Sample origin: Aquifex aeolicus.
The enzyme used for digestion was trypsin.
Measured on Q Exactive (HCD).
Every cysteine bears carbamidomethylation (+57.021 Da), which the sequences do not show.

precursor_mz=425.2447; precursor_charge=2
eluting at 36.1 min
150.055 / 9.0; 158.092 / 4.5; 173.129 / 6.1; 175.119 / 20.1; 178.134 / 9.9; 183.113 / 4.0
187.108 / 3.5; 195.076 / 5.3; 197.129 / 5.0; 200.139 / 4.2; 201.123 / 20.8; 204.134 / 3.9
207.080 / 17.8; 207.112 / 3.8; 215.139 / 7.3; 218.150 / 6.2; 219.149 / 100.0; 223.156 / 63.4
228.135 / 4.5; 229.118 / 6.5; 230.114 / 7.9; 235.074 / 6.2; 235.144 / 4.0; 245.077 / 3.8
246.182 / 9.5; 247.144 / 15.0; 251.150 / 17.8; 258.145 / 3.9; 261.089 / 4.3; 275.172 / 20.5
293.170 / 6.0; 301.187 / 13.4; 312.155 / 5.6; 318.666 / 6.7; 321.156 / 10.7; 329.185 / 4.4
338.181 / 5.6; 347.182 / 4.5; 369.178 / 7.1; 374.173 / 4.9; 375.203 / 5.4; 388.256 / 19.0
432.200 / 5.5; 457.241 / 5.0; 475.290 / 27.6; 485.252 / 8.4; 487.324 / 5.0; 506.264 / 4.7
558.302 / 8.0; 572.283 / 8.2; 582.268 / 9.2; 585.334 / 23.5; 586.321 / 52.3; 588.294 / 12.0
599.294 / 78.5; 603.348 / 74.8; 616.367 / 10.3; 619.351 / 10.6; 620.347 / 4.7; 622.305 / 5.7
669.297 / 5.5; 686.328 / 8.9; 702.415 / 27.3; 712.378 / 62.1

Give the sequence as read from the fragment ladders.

The neutral mass is 848.475 Da for the 2+ precursor at m/z 425.2447.

The y ions, taken from the C-terminus, build up from water plus a proton (19.018):
y2 218.150: +199.132 = possibly A + K (order not shown)
y3 275.172: +57.022 = G
y4 388.256: +113.084 = L/I
y5 475.290: +87.034 = S
y6 603.348: +128.058 = Q
y7 702.415: +99.067 = V
Last y ion to MH+: 147.07 = F

For the b series, read from the N-terminus and start from a proton (1.007):
b2 247.144: +246.137 = possibly F + V (order not shown)
b3 375.203: +128.059 = Q

These singly charged ions give only part of the sequence: FVQSLG[199.132]. L is written for L/I.

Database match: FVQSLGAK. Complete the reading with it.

The gap of 199.132 is AK, calculated 199.132.
Calculated mass 848.476 Da; observed 848.475 Da.

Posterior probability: 99%
Peak assignments:
| m/z | ion |
|---|---|
| 200.139 | y2-H2O |
| 201.123 | y2-NH3 |
| 218.150 | y2 |
| 219.149 | a2 |
| 228.135 | internal VQ |
| 247.144 | b2 |
| 258.145 | y3-NH3 |
| 275.172 | y3 |
| 293.170 | y6-H2O++ |
| 329.185 | internal QSL |
| 375.203 | b3 |
| 388.256 | y4 |
| 475.290 | y5 |
| 585.334 | y6-H2O |
| 586.321 | y6-NH3 |
| 603.348 | y6 |
| 702.415 | y7 |